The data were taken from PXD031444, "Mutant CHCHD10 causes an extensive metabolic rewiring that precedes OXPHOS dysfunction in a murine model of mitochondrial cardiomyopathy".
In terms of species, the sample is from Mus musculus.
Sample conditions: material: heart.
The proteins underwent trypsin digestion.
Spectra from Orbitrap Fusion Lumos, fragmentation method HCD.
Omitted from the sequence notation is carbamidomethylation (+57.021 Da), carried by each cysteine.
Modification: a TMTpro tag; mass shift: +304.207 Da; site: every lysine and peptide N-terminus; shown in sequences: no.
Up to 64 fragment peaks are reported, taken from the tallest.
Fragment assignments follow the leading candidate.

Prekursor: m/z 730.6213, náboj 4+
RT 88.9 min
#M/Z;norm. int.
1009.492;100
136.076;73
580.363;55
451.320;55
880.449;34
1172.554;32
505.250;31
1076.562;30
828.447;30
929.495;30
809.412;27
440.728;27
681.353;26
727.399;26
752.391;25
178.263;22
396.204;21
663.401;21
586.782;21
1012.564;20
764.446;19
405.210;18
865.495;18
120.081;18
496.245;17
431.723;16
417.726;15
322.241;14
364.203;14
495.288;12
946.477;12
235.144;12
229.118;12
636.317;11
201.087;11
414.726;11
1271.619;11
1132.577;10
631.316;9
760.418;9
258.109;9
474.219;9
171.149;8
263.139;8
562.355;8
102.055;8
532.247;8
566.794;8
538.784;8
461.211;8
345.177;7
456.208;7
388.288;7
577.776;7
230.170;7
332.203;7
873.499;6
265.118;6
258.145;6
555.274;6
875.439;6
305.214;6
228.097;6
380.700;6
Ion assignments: 102.055 [E immonium]; 120.081 [F immonium]; 136.076 [Y immonium]; 201.087 [int. EA]; 229.118 [int. VE]; 235.144 [int. YV-CO]; 258.109 [int. GEA]; 258.145 [int. TGV]; 263.139 [int. YV]; 305.214 [cleaved tag]; 332.203 [y3-CH4SO(2+)]; 345.177 [int. STGV]; 364.203 [y3(2+)]; 414.726 [y4(2+)]; 451.320 [y1]; 495.288 [b1]; 538.784 [y6(2+)]; 562.355 [y2-H2O]; 580.363 [y2]; 663.401 [y3-CH4SO]; 681.353 [b3]; 727.399 [y3]; 752.391 [b4]; 764.446 [y4-CH4SO]; 809.412 [b5]; 828.447 [y4]; 865.495 [y5-CH4SO]; 880.449 [b6]; 929.495 [y5]; 1009.492 [b7]; 1012.564 [y6-CH4SO]; 1076.562 [y6]; 1172.554 [b8]; 1271.619 [b9]
Hits:
1. W[+3.9949]GEAGAEYVVESTGVFTTM[+15.9949]EK [good]
Modifications: oxidation to kynurenine on W1 and oxidation on M19 | Mass error: +1.9 ppm | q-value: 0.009 | Order not fixed by the main ion series: G2-E3, V10-V15